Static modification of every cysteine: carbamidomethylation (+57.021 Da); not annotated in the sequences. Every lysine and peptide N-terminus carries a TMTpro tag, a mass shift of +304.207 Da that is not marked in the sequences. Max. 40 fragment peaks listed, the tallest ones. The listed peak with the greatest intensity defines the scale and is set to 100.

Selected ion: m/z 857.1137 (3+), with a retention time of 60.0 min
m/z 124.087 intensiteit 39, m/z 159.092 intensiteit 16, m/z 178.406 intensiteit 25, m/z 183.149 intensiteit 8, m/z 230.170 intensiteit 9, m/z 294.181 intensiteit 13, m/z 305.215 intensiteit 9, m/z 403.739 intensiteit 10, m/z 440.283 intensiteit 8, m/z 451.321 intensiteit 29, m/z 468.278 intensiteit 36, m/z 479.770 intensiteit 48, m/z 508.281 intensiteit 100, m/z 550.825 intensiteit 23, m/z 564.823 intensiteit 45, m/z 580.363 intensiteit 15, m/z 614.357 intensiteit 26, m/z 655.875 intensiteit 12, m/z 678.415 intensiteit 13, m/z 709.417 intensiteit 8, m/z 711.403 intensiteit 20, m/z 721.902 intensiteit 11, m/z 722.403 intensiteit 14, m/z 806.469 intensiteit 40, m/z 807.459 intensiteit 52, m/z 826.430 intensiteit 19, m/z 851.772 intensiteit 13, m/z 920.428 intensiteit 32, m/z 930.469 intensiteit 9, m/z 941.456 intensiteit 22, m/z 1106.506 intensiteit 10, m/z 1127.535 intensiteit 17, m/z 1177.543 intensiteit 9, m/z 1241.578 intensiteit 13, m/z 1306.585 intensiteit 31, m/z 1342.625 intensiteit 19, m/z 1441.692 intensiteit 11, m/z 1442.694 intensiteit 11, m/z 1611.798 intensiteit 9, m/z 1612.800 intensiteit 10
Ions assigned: [(451.321, "y1 +K"), (580.363, "y2 +E"), (711.403, "y3 +M"), (826.430, "y4 +D"), (941.456, "y5 +D"), (1127.535, "y6 +W"), (1241.578, "y7 +N"), (1342.625, "y8 +T"), (468.278, "b1 +Y"), (678.415, "b3 +PI"), (807.459, "b4 +E"), (614.357, "b8++"), (721.902, "b10++ +TN"), (655.875, "b9-H2O++"), (440.283, "a1"), (159.092, "immonium W"), (305.215, "whole tag"), (722.403, "b10++ 13C")]
Peptide: YPIEHGIITNWDDMEK (confidence 99%)
Modified residues: only the fixed ones | Formula: C104[13C]14H179N23[15N]4O34S | Calculated mass: 2568.3180 Da | Precursor error: +0.5 ppm | Explained intensity: 41% | Backbone bonds with an ion: 11 of 15 | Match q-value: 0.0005 | Observed mass: 2568.319 Da

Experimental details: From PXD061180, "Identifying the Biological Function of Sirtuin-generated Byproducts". The sample material stems from Homo sapiens. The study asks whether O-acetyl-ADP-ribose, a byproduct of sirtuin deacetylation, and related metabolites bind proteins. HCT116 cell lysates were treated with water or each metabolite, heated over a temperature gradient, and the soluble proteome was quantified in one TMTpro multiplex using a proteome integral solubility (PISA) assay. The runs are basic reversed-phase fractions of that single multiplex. Sample conditions: strain: HCT116; material: cell lysate; extract: soluble fraction after 48-58 °C heat gradient; multiplexed treatments: water control, O-acetyl-ADP-ribose, ADP-ribose, nicotinamide, NAD, AMP (1 mM each). Proteins were proteolysed with trypsin. Fragmentation was carried out by HCD, with Orbitrap Fusion Lumos as the instrument.